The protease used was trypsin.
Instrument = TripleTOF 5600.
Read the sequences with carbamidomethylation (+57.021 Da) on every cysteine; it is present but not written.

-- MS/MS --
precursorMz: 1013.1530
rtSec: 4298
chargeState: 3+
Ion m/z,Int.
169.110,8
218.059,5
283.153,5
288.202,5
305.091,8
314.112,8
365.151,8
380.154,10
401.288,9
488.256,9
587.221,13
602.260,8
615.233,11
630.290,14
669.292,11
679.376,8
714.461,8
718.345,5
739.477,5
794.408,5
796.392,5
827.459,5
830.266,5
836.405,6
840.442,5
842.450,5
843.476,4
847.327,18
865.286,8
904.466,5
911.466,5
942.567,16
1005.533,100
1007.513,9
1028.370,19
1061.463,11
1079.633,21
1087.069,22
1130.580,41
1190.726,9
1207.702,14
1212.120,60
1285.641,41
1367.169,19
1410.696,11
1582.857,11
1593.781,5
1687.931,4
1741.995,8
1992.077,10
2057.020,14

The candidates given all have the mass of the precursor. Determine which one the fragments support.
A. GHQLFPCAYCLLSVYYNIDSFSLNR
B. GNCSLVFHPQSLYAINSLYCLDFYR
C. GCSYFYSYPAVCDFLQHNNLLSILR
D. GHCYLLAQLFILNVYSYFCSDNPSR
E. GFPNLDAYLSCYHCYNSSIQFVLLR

It is C, GCSYFYSYPAVCDFLQHNNLLSILR. Match counts for b and y ions: 0 for A, 0 for B, 17 for C, 0 for D and 2 for E.

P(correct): 99%
Fragment matches:
  1005.53 y17++
  1212.12 y20++
  1285.64 y21++
  1130.58 y19++
  1087.07 y18++
  1079.63 y9
  1367.17 y22++
  1028.37 b8
  942.57 y8
  1207.70 y10
  1582.86 y13
  1410.70 y23++
  615.23 b5
  1992.08 y17-H2O
  401.29 y3
  305.09 b3
  218.06 b2
  288.20 y2